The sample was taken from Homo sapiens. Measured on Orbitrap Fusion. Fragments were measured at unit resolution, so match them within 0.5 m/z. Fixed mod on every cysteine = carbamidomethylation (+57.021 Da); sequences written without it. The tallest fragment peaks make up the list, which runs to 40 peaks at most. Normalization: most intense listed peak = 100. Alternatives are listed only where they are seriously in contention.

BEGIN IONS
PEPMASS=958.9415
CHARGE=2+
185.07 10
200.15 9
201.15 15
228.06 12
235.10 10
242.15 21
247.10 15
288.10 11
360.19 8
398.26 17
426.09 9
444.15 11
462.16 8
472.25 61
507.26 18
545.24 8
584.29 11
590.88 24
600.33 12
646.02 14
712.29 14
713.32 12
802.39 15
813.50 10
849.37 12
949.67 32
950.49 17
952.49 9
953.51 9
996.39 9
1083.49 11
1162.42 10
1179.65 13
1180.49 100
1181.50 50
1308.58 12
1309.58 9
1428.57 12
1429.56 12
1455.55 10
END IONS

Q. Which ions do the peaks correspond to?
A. 185.07 (y1+), 398.26 (y3+), 584.29 (y5+), 712.29 (y6+), 849.37 (y7+), 996.39 (y8+), 1083.49 (y9+), 1180.49 (y10+), 590.88 (y10++), 1308.58 (y11+), 1455.55 (y12+), 462.16 (b5+), 228.06 (b3-H2O+), 444.15 (b5-H2O+), 949.67 (precursor-H2O++), 1181.50 (y10+ iso1), 1309.58 (y11+ iso1)

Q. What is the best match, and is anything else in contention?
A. SSASEFQPSFHQADNVR[+10.0083]
Certainty: 99%

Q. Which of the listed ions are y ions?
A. y1, y3, y5, y6, y7, y8, y9, y10, y11 and y12.

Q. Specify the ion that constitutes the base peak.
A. The peak at m/z 1180.49 is assigned to y10+, which represents the last 10 residues (PSFHQADNVR), charge 1+.